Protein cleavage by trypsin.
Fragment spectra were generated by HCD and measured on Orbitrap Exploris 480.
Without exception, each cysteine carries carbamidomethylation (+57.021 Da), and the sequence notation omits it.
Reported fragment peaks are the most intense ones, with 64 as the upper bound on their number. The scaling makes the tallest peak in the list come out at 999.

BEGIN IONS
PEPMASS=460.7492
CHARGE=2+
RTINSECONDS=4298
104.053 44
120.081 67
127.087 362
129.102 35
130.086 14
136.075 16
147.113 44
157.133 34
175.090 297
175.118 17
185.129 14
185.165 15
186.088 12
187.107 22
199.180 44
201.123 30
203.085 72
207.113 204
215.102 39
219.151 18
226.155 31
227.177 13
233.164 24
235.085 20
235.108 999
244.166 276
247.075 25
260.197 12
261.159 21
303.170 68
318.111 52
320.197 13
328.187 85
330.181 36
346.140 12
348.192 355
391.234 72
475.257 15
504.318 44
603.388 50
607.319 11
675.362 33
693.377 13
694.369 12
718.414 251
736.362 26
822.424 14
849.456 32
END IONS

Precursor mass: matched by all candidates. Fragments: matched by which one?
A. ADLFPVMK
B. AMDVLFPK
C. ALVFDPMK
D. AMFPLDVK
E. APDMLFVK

(B)

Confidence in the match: 99%
Explained peaks: immonium M at 104.05, immonium F at 120.08, y1-H2O+ at 129.10, y1-NH3+ at 130.09, y1+ at 147.11, a2+ at 175.09, b2+ at 203.09, y2-H2O+ at 226.16, y2+ at 244.17, b3+ at 318.11, internal DVL at 328.19, internal MDV at 346.14, y3+ at 391.23, internal DVLF at 475.26, y4+ at 504.32, y5+ at 603.39, y6+ at 718.41, y7+ at 849.46